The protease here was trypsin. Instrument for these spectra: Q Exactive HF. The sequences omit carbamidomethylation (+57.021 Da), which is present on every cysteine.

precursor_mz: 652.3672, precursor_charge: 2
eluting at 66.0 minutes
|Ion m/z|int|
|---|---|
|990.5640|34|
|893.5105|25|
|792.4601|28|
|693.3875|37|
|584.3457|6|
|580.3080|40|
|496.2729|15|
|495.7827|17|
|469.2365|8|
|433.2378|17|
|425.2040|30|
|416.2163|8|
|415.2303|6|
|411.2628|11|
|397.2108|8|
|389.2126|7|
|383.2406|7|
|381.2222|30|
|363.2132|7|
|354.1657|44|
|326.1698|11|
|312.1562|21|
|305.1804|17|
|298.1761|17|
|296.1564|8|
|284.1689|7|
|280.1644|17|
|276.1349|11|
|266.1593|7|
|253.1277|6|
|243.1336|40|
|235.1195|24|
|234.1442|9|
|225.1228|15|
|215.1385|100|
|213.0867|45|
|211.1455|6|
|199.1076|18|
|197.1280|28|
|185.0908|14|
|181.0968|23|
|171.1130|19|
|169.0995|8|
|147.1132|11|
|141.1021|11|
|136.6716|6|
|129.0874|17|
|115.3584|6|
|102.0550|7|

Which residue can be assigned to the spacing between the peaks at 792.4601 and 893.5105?
The interval measures 101.0504 and matches threonine (T), residue mass 101.0477.

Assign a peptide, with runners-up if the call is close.
EIAPTVLFQASK
ID confidence: 99%
Next best: none

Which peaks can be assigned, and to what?
147.11 (y1) | 234.14 (y2) | 305.18 (y3) | 433.24 (y4) | 580.31 (y5) | 693.39 (y6) | 792.46 (y7) | 893.51 (y8) | 990.56 (y9) | 495.78 (y9²⁺) | 243.13 (b2) | 415.23 (y4-H2O) | 416.22 (y4-NH3) | 225.12 (b2-H2O) | 296.16 (b3-H2O) | 102.06 (a1) | 215.14 (a2) | 171.11 (internal-PT-CO) | 181.10 (internal-PT-H2O) | 199.11 (internal-PT) | 276.13 (internal-FQ) | 280.16 (internal-PTV-H2O) | 298.18 (internal-PTV) | 411.26 (internal-PTVL)

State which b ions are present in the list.
b2.

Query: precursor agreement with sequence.
Since the calculated m/z is 652.3665, the error works out to +1.1 ppm.

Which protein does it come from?
Iron-compound ABC transporter, iron-compound-binding protein (SP_1872, A0A0H2URK5), residues 136 to 147.

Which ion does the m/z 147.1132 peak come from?
You are looking at y1 at m/z 147.1132, which corresponds to the last residue (K), charge 1+.